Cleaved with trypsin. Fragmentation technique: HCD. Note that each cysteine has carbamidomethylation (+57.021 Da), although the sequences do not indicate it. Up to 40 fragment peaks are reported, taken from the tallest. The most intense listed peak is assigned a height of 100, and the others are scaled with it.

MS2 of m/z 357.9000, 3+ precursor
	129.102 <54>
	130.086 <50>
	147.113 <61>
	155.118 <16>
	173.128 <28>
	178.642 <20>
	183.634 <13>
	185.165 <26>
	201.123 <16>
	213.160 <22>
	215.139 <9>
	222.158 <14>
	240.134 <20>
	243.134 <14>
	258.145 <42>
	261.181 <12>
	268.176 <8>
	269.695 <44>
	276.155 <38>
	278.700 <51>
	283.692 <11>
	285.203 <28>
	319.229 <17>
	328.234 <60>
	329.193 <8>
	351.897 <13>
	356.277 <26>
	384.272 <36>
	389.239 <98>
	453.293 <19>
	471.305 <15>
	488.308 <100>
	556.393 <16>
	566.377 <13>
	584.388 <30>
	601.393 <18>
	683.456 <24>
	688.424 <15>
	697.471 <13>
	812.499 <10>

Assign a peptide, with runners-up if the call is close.
1. RKVSLVLEK (prob. 99%)

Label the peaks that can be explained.
- y4, 488.308
- y3, 389.239
- y1, 147.113
- y1-H2O, 129.102
- y1-NH3, 130.086
- y2-H2O, 258.145
- y2, 276.155
- b3, 384.272
- b5, 584.388
- internal SL-CO, 173.128
- b2, 285.203
- internal LV-CO, 185.165
- a3, 356.277
- b6, 683.456
- internal LV, 213.160
- b4-H2O, 453.293
- y5, 601.393
- a5, 556.393
- internal SL, 201.123
- b4, 471.305
- y6, 688.424
- internal LE, 243.134
- b5-H2O, 566.377
- parent-H2O+++, 351.897
- b3-H2O++, 183.634
- b5-H2O++, 283.692
- internal LE-CO, 215.139
- b2-NH3, 268.176